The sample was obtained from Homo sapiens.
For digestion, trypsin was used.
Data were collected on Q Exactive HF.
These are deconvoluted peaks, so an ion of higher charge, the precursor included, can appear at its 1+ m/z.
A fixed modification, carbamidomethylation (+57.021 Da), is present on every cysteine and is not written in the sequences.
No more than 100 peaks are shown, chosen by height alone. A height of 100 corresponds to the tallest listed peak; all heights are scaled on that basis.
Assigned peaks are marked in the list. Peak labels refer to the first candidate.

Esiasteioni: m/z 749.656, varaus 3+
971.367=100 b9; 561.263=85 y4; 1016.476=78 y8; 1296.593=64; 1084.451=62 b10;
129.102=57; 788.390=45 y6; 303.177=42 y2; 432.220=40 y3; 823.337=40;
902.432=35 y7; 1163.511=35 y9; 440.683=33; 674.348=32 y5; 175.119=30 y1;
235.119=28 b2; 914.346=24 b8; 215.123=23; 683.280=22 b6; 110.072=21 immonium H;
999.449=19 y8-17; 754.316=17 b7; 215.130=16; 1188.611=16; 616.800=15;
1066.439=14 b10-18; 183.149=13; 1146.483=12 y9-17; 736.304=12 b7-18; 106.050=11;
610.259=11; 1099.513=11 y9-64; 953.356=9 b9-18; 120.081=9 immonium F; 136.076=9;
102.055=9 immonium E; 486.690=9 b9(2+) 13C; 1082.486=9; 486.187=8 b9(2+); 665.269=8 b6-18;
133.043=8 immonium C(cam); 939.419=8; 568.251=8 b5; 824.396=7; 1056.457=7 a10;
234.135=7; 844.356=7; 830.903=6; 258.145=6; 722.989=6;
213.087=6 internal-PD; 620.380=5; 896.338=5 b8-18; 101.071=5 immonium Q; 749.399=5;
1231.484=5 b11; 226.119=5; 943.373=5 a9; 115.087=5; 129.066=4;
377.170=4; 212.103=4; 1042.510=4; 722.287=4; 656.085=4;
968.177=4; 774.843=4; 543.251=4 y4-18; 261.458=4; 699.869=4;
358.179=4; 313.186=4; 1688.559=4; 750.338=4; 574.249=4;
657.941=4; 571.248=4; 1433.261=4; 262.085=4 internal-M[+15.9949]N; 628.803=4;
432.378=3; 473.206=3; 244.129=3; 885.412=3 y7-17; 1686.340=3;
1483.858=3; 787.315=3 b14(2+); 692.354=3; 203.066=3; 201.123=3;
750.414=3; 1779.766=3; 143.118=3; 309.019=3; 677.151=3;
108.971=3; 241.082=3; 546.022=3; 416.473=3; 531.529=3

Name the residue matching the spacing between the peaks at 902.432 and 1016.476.
With a residue mass of 114.043, asparagine (N) matches the gap of 114.044.

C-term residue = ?
It is arginine (R).

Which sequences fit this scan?
HPDFADACGLM[+15.9949]NNNIEEQR - firm, 99%

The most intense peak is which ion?
At m/z 971.367 the ion is b9, which denotes the first 9 residues (HPDFADACG), charge 1+.

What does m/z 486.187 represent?
That peak, m/z 486.187, is b9(2+): the first 9 residues (HPDFADACG), charge 2+.

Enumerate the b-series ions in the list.
b2, b5, b6, b7, b8, b9, b10, b11 and b14.

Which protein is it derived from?
Dynamin-1-like protein (DNM1L, O00429), residues 498 to 516.